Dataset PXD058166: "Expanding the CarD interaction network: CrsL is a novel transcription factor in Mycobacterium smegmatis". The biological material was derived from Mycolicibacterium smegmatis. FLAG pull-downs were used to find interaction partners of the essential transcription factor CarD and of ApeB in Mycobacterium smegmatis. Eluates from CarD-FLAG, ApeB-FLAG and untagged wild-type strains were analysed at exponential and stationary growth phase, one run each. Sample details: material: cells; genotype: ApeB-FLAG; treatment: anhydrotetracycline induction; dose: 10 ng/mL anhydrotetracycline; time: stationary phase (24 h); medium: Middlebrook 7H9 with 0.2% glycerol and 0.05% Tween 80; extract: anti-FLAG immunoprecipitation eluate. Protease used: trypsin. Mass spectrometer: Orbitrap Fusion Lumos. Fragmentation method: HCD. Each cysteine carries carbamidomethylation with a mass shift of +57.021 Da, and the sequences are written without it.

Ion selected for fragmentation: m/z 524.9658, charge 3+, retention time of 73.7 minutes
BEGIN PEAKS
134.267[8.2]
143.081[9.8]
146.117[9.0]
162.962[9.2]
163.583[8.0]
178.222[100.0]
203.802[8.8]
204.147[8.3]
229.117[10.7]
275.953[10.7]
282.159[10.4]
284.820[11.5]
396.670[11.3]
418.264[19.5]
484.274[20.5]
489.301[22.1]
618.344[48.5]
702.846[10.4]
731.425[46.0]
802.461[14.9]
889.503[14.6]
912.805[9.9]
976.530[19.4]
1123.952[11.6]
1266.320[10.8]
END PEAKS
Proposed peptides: {"AALDLISSAIEATGLK": 0.99}
Modified residues: none | Calculated monoisotopic mass: 1571.8770 Da | Explained intensity: 49% | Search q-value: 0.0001 | Source protein: Enolase (eno, A0R3B8) | Location: 216-231 | Species: Mycolicibacterium smegmatis
Explained peaks:
| m/z | ion |
|---|---|
| 618.34 | y6 |
| 731.43 | y7 |
| 489.30 | y5 |
| 484.27 | b5 |
| 418.26 | y4 |
| 976.53 | y10 |
| 802.46 | y8 |
| 889.50 | y9 |
| 229.12 | int(LD) |
| 143.08 | b2 |